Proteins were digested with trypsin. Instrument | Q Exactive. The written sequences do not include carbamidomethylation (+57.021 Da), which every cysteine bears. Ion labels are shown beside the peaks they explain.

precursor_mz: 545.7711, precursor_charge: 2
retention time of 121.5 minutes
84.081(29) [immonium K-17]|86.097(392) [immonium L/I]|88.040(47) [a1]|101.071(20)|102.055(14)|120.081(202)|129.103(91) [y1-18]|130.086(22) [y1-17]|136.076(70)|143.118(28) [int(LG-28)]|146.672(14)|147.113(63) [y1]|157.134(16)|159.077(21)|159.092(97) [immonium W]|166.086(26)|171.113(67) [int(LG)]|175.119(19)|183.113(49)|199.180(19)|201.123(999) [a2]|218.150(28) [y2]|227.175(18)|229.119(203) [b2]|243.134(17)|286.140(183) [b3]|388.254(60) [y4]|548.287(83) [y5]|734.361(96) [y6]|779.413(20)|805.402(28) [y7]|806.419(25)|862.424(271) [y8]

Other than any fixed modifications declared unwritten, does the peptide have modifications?
None to report.

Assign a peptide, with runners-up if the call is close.
1) DLGAWCGLAK | firm

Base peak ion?
You are looking at a2 at m/z 201.123, which corresponds to the first 2 residues (DL), charge 1+, minus CO.

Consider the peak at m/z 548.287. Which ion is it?
At m/z 548.287 the ion is y5, which denotes the last 5 residues (CGLAK), charge 1+.